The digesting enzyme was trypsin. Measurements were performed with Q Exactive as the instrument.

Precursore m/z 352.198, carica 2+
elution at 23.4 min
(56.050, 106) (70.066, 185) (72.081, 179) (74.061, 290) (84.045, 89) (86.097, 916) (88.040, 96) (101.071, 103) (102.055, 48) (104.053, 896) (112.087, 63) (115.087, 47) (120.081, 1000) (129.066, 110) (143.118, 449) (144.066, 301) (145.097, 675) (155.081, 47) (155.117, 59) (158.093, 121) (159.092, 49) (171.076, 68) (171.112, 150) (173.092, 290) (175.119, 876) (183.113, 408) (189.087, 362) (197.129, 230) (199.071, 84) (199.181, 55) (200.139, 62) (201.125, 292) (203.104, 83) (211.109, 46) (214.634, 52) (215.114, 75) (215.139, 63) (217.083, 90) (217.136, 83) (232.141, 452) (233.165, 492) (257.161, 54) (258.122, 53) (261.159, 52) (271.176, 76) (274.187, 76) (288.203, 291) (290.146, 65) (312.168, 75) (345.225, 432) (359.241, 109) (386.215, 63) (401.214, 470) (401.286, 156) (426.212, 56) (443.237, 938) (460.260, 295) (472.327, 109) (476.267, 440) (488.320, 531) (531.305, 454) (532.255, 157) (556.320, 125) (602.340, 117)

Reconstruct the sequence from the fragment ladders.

A precursor at m/z 352.198 with charge 2+ means a neutral mass of 702.381 Da.

y series, C-terminal end first, starting from the mass of water plus a proton (19.018):
y1 175.119: +156.101 = R
y2 232.141: +57.022 = G
y4 386.215: +154.074 = perhaps G + P (order unknown)
y5 443.237: +57.022 = G
y6 556.320: +113.083 = L/I
Remainder from the last y ion to MH+: 147.07 = F

Partial sequence: FLG<154.074>GR. Any L could be I.

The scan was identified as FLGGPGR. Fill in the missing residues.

GP accounts for the 154.074 gap (calc. 154.074).
The whole peptide comes to 702.381 Da, against 702.381 measured.

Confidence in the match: firm, 99%
Matched peaks: imm P (70.066); imm L/I (86.097); imm R-17 (112.087); imm F (120.081); y1-17 (158.093); y1 (175.119); y2-17 (215.114); y2 (232.141); a2 (233.165); b2 (261.159); y3-17 (312.168); y4 (386.215); y5-17 (426.212); y5 (443.237); y6 (556.320)